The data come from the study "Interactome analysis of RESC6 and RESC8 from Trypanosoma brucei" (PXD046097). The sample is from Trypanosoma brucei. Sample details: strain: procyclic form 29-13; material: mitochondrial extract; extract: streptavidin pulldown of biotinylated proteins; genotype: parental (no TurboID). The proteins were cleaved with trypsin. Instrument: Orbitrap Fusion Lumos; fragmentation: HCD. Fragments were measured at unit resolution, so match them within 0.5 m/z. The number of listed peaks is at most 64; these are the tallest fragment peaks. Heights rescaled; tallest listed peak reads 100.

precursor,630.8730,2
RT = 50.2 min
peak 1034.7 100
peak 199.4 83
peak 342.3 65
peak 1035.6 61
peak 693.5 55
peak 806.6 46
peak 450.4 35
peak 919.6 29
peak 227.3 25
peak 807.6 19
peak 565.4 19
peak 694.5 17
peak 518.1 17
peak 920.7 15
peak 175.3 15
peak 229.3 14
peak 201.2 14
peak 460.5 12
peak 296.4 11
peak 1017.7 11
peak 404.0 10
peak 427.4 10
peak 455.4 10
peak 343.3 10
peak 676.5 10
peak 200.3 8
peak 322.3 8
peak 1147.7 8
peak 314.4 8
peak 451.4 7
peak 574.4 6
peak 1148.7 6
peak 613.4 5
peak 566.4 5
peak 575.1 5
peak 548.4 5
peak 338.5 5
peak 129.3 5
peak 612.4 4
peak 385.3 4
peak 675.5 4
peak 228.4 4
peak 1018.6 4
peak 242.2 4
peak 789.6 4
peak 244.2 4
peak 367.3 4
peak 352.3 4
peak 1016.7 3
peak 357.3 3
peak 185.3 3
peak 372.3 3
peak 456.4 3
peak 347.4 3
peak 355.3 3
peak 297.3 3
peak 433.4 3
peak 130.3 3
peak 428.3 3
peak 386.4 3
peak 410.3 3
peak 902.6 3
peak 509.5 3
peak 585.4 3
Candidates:
1) LIDLIQDKFR (0.99)
Modifications: none; Calculated mass: 1259.7238 Da; Error: +6.1 ppm; Cleavages seen: 9 of 9; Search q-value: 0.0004; Species: Trypanosoma brucei; Measured neutral mass: 1259.731 Da; Residues the ladder does not order: none
Identified fragments: 1034.7 (y8) | 199.4 (a2) | 342.3 (b3) | 1035.6 (y8 M+1) | 693.5 (y5) | 806.6 (y6) | 450.4 (y3) | 919.6 (y7) | 227.3 (b2) | 807.6 (y6 M+1) | 565.4 (y4) | 694.5 (y5 M+1) | 518.1 (y8²⁺) | 920.7 (y7 M+1) | 175.3 (y1) | 460.5 (y7²⁺) | 1017.7 (y8-NH3) | 404.0 (y6²⁺) | 427.4 (a4) | 455.4 (b4) | 676.5 (y5-NH3) | 322.3 (y2) | 1147.7 (y9) | 314.4 (a3) | 451.4 (y3 M+1) | 574.4 (y9²⁺) | 1148.7 (y9 M+1) | 566.4 (y4 M+1) | 548.4 (y4-NH3) | 675.5 (y5-H2O) | 1018.6 (y8-NH3 M+1) | 789.6 (y6-NH3) | 1016.7 (y8-H2O) | 456.4 (b4 M+1) | 347.4 (y5²⁺) | 433.4 (y3-NH3) | 902.6 (y7-NH3)